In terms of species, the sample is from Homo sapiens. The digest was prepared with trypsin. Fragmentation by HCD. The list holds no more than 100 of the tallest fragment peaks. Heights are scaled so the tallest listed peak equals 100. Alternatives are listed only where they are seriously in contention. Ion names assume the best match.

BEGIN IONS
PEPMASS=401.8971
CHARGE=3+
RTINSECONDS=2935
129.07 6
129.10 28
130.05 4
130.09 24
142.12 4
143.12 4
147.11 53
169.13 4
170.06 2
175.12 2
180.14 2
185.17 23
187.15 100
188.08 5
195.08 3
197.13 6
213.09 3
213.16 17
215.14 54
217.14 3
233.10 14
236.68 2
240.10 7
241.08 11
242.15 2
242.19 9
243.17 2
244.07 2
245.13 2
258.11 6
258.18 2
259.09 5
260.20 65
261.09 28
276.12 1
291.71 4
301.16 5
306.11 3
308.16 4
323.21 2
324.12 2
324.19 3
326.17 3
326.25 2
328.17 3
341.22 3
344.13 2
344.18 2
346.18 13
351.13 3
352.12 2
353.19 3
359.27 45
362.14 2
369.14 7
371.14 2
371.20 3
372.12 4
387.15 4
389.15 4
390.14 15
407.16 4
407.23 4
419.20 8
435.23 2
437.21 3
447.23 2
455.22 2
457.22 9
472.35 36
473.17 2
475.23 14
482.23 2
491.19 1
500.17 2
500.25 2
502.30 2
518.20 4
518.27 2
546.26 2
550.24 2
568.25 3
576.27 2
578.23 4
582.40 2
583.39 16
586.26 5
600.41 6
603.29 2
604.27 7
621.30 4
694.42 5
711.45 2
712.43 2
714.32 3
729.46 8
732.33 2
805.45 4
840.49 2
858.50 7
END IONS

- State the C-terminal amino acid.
  Lysine, i.e. K.

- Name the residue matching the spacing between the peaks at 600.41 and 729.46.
  gap=129.05; residue=glutamate (E); residue mass=129.04

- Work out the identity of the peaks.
  147.11 y1 +K, 260.20 y2 +L, 359.27 y3 +V, 180.14 y3(2+), 472.35 y4 +L, 236.68 y4(2+), 600.41 y5 +Q, 729.46 y6 +E, 858.50 y7 +E, 215.14 b2 +TI, 346.18 b3 +M, 475.23 b4 +E, 604.27 b5 +E, 732.33 b6 +Q, 129.10 y1-H2O, 130.09 y1-NH3, 242.19 y2-H2O, 243.17 y2-NH3, 583.39 y5-NH3, 711.45 y6-H2O, 712.43 y6-NH3, 840.49 y7-H2O, 197.13 b2-H2O, 328.17 b3-H2O, 457.22 b4-H2O, 586.26 b5-H2O, 714.32 b6-H2O, 187.15 a2, 447.23 a4, 576.27 a5, 185.17 int. LV-CO, 213.16 int. LV, 217.14 int. IM-CO, 233.10 int. ME-CO, 240.10 int. EQ-H2O, 241.08 int. EE-H2O, 242.15 int. QL, 245.13 int. IM, 258.11 int. EQ, 259.09 int. EE, 261.09 int. ME, 326.25 int. LVL, 341.22 int. QLV, 353.19 int. EQL-H2O, 369.14 int. EEQ-H2O, 371.20 int. EQL, 372.12 int. MEE-H2O, 387.15 int. EEQ, 390.14 int. MEE, 518.20 int. MEEQ

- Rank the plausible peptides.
  1. TIMEEQLVLK (prob. 0.99)